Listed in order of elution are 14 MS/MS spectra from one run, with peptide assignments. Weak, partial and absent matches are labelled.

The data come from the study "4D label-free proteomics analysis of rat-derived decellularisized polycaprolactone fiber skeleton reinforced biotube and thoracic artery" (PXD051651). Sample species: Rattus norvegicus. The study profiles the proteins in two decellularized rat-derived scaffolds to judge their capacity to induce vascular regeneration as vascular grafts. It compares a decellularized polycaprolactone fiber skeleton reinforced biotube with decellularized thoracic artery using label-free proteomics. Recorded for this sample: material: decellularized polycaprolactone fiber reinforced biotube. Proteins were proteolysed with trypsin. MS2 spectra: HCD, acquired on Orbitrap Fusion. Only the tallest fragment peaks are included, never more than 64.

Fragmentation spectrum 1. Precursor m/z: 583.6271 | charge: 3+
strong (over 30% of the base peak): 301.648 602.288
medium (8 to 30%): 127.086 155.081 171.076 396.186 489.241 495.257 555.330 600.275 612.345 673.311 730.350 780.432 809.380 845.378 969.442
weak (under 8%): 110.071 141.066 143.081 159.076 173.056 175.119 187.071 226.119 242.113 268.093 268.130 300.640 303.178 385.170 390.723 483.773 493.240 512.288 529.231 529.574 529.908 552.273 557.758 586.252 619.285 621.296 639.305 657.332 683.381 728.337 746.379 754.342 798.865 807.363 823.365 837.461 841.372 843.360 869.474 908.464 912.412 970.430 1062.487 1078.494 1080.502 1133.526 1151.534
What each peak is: y1 +R at 175.119, y5 at 555.330, y6 +G at 612.345, y7 +A at 683.381, y8 +P at 780.432, y8^2+ at 390.723, y9 +G at 837.461, b6 at 600.275, b6^2+ at 300.640, b8 +PG at 754.342, b9 +S at 841.372, b10 +A at 912.412, b11 +G at 969.442, b9-18 at 823.365
Candidate peptides:
1. RGSP(ox)GEPGSAGPAGPP(ox)GLR, favoured

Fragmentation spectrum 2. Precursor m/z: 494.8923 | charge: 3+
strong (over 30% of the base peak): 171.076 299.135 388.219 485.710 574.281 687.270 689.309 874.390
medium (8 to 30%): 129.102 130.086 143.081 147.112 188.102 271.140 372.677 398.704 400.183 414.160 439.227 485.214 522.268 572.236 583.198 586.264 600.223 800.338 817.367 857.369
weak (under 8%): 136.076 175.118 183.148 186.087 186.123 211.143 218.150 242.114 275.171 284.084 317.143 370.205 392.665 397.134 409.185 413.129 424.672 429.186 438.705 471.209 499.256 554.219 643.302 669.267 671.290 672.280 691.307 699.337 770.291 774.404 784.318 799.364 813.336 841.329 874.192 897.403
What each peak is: y1 +R at 175.118, y3 +TY at 439.227, y4 +M(ox) at 586.264, y5 +L at 699.337, y6^2+ +P at 398.704, b5 at 572.236, b6 +D at 687.270, b7 +P at 784.318, b7^2+ at 392.665, b8 +L at 897.403, y4-64 at 522.268, Y immonium at 136.076
Candidate peptides:
1. RQN(deam)GDDPLM(ox)TYR, favoured

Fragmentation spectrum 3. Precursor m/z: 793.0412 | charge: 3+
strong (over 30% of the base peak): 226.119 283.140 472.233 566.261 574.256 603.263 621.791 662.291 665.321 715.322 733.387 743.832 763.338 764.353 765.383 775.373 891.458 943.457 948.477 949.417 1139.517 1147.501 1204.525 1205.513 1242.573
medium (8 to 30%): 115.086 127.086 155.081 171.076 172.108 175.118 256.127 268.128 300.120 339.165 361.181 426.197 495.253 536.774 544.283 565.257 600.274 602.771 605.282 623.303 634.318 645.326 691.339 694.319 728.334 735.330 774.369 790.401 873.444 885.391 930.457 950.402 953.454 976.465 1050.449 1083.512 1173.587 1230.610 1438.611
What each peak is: y1 +R at 175.118, y3 +GE at 361.181, y6 +GPM(ox) at 662.291, y7 +T at 763.338, y10 +TGE at 1050.449, y11 +P at 1147.501, y11^2+ at 574.256, y12 +G at 1204.525, y12^2+ at 602.771, y14^2+ +PQ at 715.322, y15^2+ +G at 743.832, y20^2+ at 976.465, b3 +TGP at 256.127, b5 +P(ox)G at 426.197, b10 at 891.458, b11 +G at 948.477, b13 +PQ at 1173.587, b14 +G at 1230.610, y11-64 at 1083.512, b9-18 at 774.369, b10-18 at 873.444, b11-18 at 930.457, GP-28 internal at 127.086, GP internal at 155.081, P(ox)G internal at 171.076, PQ internal at 226.119, GPP(ox) internal at 268.128, GPQ internal at 283.140
Candidate peptides:
1. TGPP(ox)GPP(ox)GVVGPQGPTGETGPM(ox)GER, uncertain
2. TGPP(ox)GPP(ox)GVVGPQGPTGETGP(ox)MGER, outside chance
These differ only in where the modification sits.

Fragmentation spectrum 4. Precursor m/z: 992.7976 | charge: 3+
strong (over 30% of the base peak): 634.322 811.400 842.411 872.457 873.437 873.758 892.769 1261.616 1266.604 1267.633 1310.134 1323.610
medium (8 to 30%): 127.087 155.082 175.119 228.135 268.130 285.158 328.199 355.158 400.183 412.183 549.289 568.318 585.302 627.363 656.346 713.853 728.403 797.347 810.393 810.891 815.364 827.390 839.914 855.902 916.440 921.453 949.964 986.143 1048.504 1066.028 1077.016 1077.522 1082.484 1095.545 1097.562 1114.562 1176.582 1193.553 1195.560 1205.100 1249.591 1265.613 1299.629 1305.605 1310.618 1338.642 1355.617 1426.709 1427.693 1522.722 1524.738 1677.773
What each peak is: no ion series assigned
Candidate peptides: no confident match

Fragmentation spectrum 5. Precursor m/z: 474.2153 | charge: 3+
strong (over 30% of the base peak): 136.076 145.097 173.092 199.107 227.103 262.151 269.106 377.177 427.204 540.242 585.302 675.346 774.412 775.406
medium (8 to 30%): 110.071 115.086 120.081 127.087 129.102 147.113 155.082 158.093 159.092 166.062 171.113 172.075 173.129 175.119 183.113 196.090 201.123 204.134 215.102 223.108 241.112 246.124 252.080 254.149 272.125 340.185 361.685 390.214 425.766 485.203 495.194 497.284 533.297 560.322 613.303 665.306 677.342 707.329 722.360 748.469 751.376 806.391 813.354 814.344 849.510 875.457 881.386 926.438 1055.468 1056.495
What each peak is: y1 +R at 175.119, y2 +S at 262.151, y3 +D at 377.177, y4 +Y at 540.242, y7 +GS(-h2o)F at 813.354, y8 +L at 926.438, y9 +E at 1055.468, b2 +MH at 269.106, b4 +PE at 495.194, b6 +LG at 665.306, b8 +S(-h2o)F at 881.386, y1-17 at 158.093, a2 at 241.112, PEL internal at 340.185, H immonium at 110.071, F immonium at 120.081, Y immonium at 136.076
Candidate peptides:
1. MHPELGS(-h2o)FYDSR, probable
Theoretical neutral mass: 1419.6241 Da

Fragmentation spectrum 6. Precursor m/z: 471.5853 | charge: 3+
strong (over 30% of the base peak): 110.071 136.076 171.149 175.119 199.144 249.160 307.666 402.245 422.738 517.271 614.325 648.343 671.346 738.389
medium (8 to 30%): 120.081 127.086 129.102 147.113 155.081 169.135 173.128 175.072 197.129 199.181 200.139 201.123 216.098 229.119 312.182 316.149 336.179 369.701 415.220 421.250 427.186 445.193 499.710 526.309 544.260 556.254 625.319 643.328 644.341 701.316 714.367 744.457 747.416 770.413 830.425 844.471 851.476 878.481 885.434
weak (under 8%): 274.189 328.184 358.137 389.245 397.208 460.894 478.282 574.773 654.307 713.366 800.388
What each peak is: y1 +R at 175.119, y2 +V at 274.189, y3 +Q at 402.245, y4 +N(deam) at 517.271, y5 +P at 614.325, y5^2+ at 307.666, y6 +G at 671.346, y6^2+ at 336.179, y7 +V at 770.413, y8 +D at 885.434, b2 +VV at 199.144, b3 +E at 328.184, b4 +S at 415.220, b6 +LD at 643.328, b4-18 at 397.208, b6-18 at 625.319, a2 at 171.149, GP-28 internal at 127.086, GP internal at 155.081, SL-28 internal at 173.128, SL internal at 201.123, VE internal at 229.119, VES internal at 316.149, ESLD internal at 445.193
Candidate peptides:
1. VVESLDVGPN(deam)QVR, secure
Theoretical neutral mass: 1411.7307 Da

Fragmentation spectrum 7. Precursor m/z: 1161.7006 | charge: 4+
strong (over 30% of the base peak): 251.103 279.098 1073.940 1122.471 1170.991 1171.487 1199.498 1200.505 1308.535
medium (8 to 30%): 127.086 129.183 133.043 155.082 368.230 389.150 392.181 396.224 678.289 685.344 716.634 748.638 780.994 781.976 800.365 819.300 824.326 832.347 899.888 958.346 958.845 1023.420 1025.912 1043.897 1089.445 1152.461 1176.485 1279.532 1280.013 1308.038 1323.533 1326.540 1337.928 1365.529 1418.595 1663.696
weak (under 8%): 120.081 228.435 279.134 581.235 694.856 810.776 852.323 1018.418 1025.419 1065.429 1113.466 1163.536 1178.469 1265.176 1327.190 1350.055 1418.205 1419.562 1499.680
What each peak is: y6 at 685.344, y7 +N(deam) at 800.365, y9 +C(cam)E at 1089.445, y10 +S at 1176.485, y11 +F at 1323.533, y14 +PNE at 1663.696, y14^2+ at 832.347, y17^2+ +PC(cam)E at 1025.419, y18^2+ +P at 1073.940, y19^2+ +P at 1122.471, y19^3+ at 748.638, y20^2+ +P at 1170.991, y20^3+ at 780.994, y21^2+ +G at 1199.498, y22^2+ +C(cam) at 1279.532, y23^2+ +G at 1308.038, b2 +DY at 279.098, b3 +L at 392.181, b7 at 852.323, b16^2+ at 958.346, y18-17^2+ at 1065.429, y19-18^2+ at 1113.466, a2 at 251.103, a7 at 824.326, GP-28 internal at 127.086, GP internal at 155.082, LC(cam)D internal at 389.150, PPPPC(cam)E internal at 678.289, F immonium at 120.081, C(cam) immonium at 133.043, b16^2+ M+1 at 958.845, y17^2+ M+1 at 1025.912, y20^2+ M+1 at 1171.487, y23^2+ M+1 at 1308.535
Candidate peptides:
1. DYLC(cam)DGQEDC(cam)RDGSDELGC(cam)GPPPPC(cam)EPNEFSC(cam)EN(deam)GHC(cam)ALK selected as M+1, probable
Theoretical neutral mass: 4641.7818 Da

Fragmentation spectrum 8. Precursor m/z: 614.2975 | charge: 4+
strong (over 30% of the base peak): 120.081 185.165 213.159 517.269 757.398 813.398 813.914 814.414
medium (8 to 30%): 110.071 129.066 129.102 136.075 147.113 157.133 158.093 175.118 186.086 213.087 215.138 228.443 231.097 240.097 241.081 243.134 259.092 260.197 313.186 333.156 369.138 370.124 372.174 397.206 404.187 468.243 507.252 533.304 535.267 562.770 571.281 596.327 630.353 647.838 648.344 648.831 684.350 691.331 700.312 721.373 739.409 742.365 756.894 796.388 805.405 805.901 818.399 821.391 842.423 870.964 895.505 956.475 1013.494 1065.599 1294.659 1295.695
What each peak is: y1 +R at 175.118, y3 +ND at 404.187, y4 +I at 517.269, y5 +L at 630.353, y7 +T(-h2o)E at 842.423, y8 +N at 956.475, y9 +G at 1013.494, y9^2+ at 507.252, y10^2+ +Q at 571.281, y14^2+ at 821.391, b3 +IAQ at 313.186, b6 +LEE at 684.350, b7 +E at 813.398, y1-17 at 158.093, y6-17 at 742.365, y10-17^2+ at 562.770, a2 at 157.133, LEE internal at 372.174
Candidate peptides:
1. IAQLEEELEEEQGNT(-h2o)ELINDR, favoured
2. IAQLEEELEEEQGNTE(-h2o)LINDR, outside chance
These differ only in where the modification sits.

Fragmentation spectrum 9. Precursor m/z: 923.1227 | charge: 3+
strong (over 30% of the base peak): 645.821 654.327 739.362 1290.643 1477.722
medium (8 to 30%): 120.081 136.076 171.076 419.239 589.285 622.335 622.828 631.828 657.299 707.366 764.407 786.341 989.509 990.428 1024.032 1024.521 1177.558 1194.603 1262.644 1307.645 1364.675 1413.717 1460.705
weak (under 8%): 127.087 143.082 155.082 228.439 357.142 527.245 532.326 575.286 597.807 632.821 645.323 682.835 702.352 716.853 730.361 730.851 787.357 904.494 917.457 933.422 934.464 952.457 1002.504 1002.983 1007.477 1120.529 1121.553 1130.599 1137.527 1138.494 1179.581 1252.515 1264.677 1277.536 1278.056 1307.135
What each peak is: y3 +PFR at 419.239, y4 +L at 532.326, y8 at 1024.521, y10 +P(ox)G at 1194.603, y10^2+ at 597.807, y11 +P(ox) at 1307.645, y11^2+ at 654.327, y12 +G at 1364.675, y12^2+ at 682.835, y13 +P(ox) at 1477.722, y13^2+ at 739.362, y17^2+ at 917.457, y25^2+ at 1307.135, b2 +GP at 155.082, b8 at 764.407, b10 +P(ox)G at 934.464, b12 +AD at 1120.529, b13 +G at 1177.558, b13^2+ at 589.285, b14 +L at 1290.643, b14^2+ at 645.821, b15^2+ +P(ox) at 702.352, b16 +G at 1460.705, b16^2+ at 730.851, y10-64 at 1130.599, y11-18^2+ at 645.323, y13-64 at 1413.717, y13-64^2+ at 707.366, y13-18^2+ at 730.361, a2 at 127.087, a14 at 1262.644, P(ox)G-28 internal at 143.082, P(ox)G internal at 171.076, P(ox)GAD internal at 357.142, P(ox)GADGL internal at 527.245, F immonium at 120.081
Candidate peptides:
1. GPP(ox)GRP(ox)GLP(ox)GADGLP(ox)GP(ox)P(ox)GTMLM(ox)LPFR, outside chance
2. GPP(ox)GRP(ox)GLP(ox)GADGLP(ox)GP(ox)P(ox)GTM(ox)LMLPFR, outside chance
These differ only in where the modification sits.

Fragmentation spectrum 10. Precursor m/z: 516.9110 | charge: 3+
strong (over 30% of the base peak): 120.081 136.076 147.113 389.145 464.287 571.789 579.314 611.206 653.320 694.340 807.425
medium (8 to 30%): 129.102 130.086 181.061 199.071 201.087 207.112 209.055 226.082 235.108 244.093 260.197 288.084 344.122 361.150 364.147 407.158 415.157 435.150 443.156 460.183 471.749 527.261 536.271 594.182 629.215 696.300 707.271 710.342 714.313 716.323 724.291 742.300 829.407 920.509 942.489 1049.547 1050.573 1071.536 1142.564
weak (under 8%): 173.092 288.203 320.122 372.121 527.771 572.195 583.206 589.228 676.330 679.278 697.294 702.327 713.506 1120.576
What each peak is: y1 +K at 147.113, y2 +L at 260.197, y4 +GF at 464.287, y5 +D at 579.314, y6 +D at 694.340, y7 +L at 807.425, y8 +L at 920.509, y9 +E(na) at 1071.536, y9^2+ at 536.271, y10 +A at 1142.564, y10^2+ at 571.789, y11^2+ +Y at 653.320, y12^2+ +N at 710.342, b2 +EN at 244.093, b3 +Y at 407.158, b5 +AE(na) at 629.215, b6 +L at 742.300, y1-18 at 129.102, y1-17 at 130.086, y6-18 at 676.330, y9-18^2+ at 527.261, b2-18 at 226.082, b3-18 at 389.145, b4-18 at 460.183, b5-18 at 611.206, b6-18 at 724.291, YA-28 internal at 207.112, YA internal at 235.108, DDG internal at 288.084, DGF internal at 320.122, DDGF internal at 435.150, F immonium at 120.081, Y immonium at 136.076
Candidate peptides:
1. ENYAELLDDGFLK with a sodium ion in place of a proton (+21.982 Da); the site is not settled, probable

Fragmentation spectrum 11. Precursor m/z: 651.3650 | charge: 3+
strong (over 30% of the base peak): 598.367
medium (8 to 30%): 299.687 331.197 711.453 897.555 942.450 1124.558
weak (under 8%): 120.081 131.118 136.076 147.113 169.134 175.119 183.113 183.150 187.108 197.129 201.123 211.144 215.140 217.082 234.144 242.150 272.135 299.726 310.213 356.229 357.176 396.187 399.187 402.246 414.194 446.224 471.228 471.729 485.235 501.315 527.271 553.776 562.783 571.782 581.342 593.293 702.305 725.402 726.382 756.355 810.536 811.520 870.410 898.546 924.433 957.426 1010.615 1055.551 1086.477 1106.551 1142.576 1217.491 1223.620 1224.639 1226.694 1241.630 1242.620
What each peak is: y1 +R at 175.119, y3 +IN at 402.246, y4 +V at 501.315, y5 +P at 598.367, y5^2+ at 299.687, y6 +I at 711.453, y6^2+ at 356.229, y8 +SV at 897.555, y11 +TDL at 1226.694, b2 +IQ at 242.150, b3 +N(deam) at 357.176, b4 +Q at 485.235, b6 +LQ at 726.382, b8 +TD at 942.450, b9 +L at 1055.551, b10 +S at 1142.576, b11 +V at 1241.630, y2-17 at 272.135, y5-17 at 581.342, b8-18 at 924.433, b10-18 at 1124.558, b11-18 at 1223.620, PV-28 internal at 169.134, LS-18 internal at 183.113, IP-28 internal at 183.150, SV internal at 187.108, PV internal at 197.129, LS internal at 201.123, IP internal at 211.144, TD internal at 217.082, VIP internal at 310.213
Candidate peptides:
1. IQN(deam)QLQTDLSVIPVINR, secure
Theoretical neutral mass: 1951.0738 Da

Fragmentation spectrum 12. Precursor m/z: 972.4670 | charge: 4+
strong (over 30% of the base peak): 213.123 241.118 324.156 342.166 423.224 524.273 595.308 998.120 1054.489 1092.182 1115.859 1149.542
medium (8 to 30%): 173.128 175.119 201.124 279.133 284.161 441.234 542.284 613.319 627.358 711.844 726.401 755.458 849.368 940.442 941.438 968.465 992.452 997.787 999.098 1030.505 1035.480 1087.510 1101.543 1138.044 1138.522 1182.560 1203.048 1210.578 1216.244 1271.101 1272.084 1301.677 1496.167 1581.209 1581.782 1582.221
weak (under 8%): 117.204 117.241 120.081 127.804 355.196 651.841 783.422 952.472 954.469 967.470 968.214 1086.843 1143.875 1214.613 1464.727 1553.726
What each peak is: y1 +R at 175.119, y5 at 627.358, y6 +K at 755.458, y8 +C(cam)D at 1030.505, y9 +A at 1101.543, y10 +I at 1214.613, y11 +S at 1301.677, y12 +Y at 1464.727, y16^2+ at 954.469, y18^2+ +HE at 1087.510, y19^2+ +T at 1138.044, y21^2+ +HE at 1271.101, y23^3+ +MF at 940.442, y25^2+ +GD at 1496.167, y25^3+ at 997.787, y26^3+ +I at 1035.480, y27^2+ +G at 1581.209, y27^3+ at 1054.489, y28^3+ +I at 1092.182, y29^3+ +A at 1115.859, y30^3+ +T at 1149.542, y31^3+ +V at 1182.560, y32^3+ +T at 1216.244, b2 +(+26)-DV at 241.118, b3 +T at 342.166, b4 +V at 441.234, b5 +T at 542.284, b6 +A at 613.319, b7 +I at 726.401, b8 +G at 783.422, b3-18 at 324.156, b4-18 at 423.224, b5-18 at 524.273, b6-18 at 595.308, b22-18^2+ at 1203.048, a2 at 213.123, prec-17^4+ at 968.214, VT-28 internal at 173.128, VT internal at 201.124, F immonium at 120.081, prec-17^4+ M+1 at 968.465, y25^3+ M+1 at 998.120
Candidate peptides:
1. (+26)-DVTVTAIGIGDMFHETHESENLYSIAC(cam)DKPQQVR, probable
Theoretical neutral mass: 3885.8302 Da

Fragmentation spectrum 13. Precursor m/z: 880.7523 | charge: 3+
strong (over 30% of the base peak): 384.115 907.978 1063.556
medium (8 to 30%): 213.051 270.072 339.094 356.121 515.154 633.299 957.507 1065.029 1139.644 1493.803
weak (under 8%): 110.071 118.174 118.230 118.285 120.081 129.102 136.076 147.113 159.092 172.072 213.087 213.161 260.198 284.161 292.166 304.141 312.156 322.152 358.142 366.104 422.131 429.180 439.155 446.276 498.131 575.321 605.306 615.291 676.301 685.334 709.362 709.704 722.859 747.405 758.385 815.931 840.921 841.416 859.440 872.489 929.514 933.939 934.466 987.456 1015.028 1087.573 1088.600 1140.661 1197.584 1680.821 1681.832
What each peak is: y1 +K at 147.113, y2 +L at 260.198, y3 +W at 446.276, y4 +E at 575.321, y7 +PSL at 872.489, y8 +G at 929.514, y10 +PL at 1139.644, y13 +PQE at 1493.803, y13^2+ at 747.405, y14^2+ +H at 815.931, y15^2+ +S at 859.440, y16^2+ +P at 907.978, y17^2+ +V at 957.507, y18^2+ +D at 1015.028, y19^2+ +P at 1063.556, b2 +DN(-nh3) at 213.051, b3 +G at 270.072, b4 +N at 384.115, b5 +M at 515.154, y1-18 at 129.102, b4-18 at 366.104, b5-17 at 498.131, a4 at 356.121, GN internal at 172.072, PD internal at 213.087, VPS internal at 284.161, PSH-18 internal at 304.141, PDV internal at 312.156, PSH internal at 322.152, PDVPSH internal at 633.299, H immonium at 110.071, W immonium at 159.092
Candidate peptides:
1. DN(-nh3)GNMPDVPSHPQEPLGPSLEWLK, outside chance
2. DN(-nh3)GNMPDVPSHPQEPLGPSLEWIK, outside chance
I/L variants: identical fragment masses.

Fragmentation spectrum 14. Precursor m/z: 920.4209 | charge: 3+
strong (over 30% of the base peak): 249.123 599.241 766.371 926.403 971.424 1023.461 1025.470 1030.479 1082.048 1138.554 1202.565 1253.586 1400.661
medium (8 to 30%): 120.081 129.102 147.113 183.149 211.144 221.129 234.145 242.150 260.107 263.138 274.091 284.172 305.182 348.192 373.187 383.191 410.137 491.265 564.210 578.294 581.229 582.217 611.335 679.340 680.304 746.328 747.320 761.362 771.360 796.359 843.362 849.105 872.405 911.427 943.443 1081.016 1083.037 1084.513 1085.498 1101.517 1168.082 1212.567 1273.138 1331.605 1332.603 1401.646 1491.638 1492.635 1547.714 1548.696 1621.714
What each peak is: y1 +K at 147.113, y2 +S at 234.145, y3 +A at 305.182, y4 +W at 491.265, y5 +S at 578.294, y6 +T at 679.340, y7 +S at 766.371, y8 +C(cam) at 926.403, y9 +V at 1025.470, y10 +I at 1138.554, y11 +D at 1253.586, y12 +F at 1400.661, y13 +M(ox) at 1547.714, y18^2+ at 1081.016, b7 at 599.241, b9 +PF at 843.362, b10 +Q at 971.424, b11 +L at 1084.513, b12 +Q at 1212.567, b15 +M(ox)FD at 1621.714, y1-18 at 129.102, y17-18^2+ at 1023.461, b7-18 at 581.229, b7-17 at 582.217, QL internal at 242.150, VC(cam) internal at 260.107, PFQ internal at 373.187, M(ox)FD internal at 410.137, PFQLQM(ox) internal at 761.362, F immonium at 120.081
Candidate peptides:
1. GPN(deam)GNSAPFQLQM(ox)FDIVC(cam)STSWASK, favoured
2. GPNGN(deam)SAPFQLQM(ox)FDIVC(cam)STSWASK, outside chance
These differ only in where the modification sits.